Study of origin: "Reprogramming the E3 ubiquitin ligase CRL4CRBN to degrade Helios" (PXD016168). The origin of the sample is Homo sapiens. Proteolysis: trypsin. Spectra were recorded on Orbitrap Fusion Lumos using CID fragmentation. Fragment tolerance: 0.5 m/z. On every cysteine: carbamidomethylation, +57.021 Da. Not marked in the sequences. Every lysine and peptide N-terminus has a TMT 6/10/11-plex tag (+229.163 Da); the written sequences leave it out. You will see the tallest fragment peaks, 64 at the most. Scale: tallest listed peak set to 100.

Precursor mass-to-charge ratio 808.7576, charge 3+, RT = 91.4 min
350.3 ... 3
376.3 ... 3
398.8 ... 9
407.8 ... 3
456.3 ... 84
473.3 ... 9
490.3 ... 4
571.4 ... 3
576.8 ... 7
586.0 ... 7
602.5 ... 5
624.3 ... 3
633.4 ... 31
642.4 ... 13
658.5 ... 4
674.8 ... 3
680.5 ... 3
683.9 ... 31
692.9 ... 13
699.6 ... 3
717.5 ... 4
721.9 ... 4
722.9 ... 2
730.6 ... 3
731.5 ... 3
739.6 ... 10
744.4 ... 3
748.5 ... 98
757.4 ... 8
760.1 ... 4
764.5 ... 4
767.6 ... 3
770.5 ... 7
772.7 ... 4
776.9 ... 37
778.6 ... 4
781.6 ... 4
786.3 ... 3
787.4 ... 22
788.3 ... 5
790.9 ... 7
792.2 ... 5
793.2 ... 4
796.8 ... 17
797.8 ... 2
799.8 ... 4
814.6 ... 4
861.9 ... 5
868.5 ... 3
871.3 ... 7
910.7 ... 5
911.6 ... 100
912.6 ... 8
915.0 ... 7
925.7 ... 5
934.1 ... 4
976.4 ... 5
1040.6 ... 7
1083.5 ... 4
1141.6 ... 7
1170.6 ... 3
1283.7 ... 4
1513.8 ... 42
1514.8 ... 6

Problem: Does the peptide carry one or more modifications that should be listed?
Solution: No modification to report.

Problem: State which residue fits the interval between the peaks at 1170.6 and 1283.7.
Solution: Gap of 113.1 observed, consistent with residue mass 113.1 for leucine or isoleucine (L/I).

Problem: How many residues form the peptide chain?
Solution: The peptide has 18 residues.

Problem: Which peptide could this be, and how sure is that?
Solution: TFTTSTSQSLTEPPDEKP
Estimated confidence: confident, 99%

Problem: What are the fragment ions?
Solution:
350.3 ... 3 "?"
376.3 ... 3 "?"
398.8 ... 9 "y5-18^2+"
407.8 ... 3 "y5^2+"
456.3 ... 84 "y6^2+ or y2-17"
473.3 ... 9 "y2"
490.3 ... 4 "?"
571.4 ... 3 "y8^2+"
576.8 ... 7 "b9-18^2+"
586.0 ... 7 "b9^2+"
602.5 ... 5 "y3"
624.3 ... 3 "?"
633.4 ... 31 "b10-18^2+"
642.4 ... 13 "b10^2+"
658.5 ... 4 "?"
674.8 ... 3 "?"
680.5 ... 3 "b4"
683.9 ... 31 "b11-18^2+"
692.9 ... 13 "b11^2+"
699.6 ... 3 "?"
717.5 ... 4 "y4"
721.9 ... 4 "?"
722.9 ... 2 "?"
730.6 ... 3 "?"
731.5 ... 3 "?"
739.6 ... 10 "?"
744.4 ... 3 "?"
748.5 ... 98 "b12-18^2+"
757.4 ... 8 "b12^2+"
760.1 ... 4 "?"
764.5 ... 4 "?"
767.6 ... 3 "b5"
770.5 ... 7 "?"
772.7 ... 4 "?"
776.9 ... 37 "?"
778.6 ... 4 "?"
781.6 ... 4 "?"
786.3 ... 3 "?"
787.4 ... 22 "?"
788.3 ... 5 "?"
790.9 ... 7 "?"
792.2 ... 5 "?"
793.2 ... 4 "?"
796.8 ... 17 "b13-18^2+"
797.8 ... 2 "?"
799.8 ... 4 "?"
814.6 ... 4 "y5"
861.9 ... 5 "?"
868.5 ... 3 "b6"
871.3 ... 7 "?"
910.7 ... 5 "?"
911.6 ... 100 "y6"
912.6 ... 8 "y6 isotope"
915.0 ... 7 "?"
925.7 ... 5 "?"
934.1 ... 4 "?"
976.4 ... 5 "?"
1040.6 ... 7 "y7"
1083.5 ... 4 "b8"
1141.6 ... 7 "y8"
1170.6 ... 3 "b9"
1283.7 ... 4 "b10"
1513.8 ... 42 "b12"
1514.8 ... 6 "b12 isotope"

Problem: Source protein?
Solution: Late secretory pathway protein AVL9 homolog (AVL9, Q8NBF6), residues 631 to 648.

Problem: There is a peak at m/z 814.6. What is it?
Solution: m/z 814.6 is y5: the last 5 residues (PDEKP), charge 1+.

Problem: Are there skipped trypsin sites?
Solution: There are none.

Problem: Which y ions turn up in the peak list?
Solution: y2, y3, y4, y5, y6, y7 and y8.